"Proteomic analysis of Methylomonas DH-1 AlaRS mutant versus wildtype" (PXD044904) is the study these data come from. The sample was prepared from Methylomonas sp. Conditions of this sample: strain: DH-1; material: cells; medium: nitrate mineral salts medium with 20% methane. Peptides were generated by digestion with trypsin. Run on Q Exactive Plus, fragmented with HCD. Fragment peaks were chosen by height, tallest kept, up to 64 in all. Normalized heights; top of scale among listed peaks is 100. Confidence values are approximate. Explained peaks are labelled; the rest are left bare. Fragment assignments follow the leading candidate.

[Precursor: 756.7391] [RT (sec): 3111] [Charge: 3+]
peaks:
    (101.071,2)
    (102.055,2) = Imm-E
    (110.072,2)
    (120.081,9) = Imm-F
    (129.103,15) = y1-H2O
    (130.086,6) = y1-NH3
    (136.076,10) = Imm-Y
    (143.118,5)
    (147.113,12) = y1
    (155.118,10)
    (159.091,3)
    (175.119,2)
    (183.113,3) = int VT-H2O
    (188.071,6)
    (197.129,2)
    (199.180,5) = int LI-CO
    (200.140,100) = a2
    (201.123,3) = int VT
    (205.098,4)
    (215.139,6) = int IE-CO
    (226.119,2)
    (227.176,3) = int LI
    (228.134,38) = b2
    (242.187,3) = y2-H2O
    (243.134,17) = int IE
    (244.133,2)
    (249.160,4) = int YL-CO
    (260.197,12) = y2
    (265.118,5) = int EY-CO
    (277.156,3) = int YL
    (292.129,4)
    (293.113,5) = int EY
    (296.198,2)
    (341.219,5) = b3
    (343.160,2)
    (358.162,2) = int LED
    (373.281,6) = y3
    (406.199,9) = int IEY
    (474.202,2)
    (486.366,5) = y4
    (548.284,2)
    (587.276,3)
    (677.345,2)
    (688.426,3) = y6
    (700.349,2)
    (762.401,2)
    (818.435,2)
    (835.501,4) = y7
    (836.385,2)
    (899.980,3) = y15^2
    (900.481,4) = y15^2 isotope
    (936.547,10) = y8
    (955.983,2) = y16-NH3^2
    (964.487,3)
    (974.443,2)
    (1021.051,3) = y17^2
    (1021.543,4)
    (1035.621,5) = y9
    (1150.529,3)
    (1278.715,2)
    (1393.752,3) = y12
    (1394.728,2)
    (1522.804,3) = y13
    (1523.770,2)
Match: (+57.02)-GLIEYLEDDKVTFSDILLK, 70%
Measured neutral mass: 2267.195 Da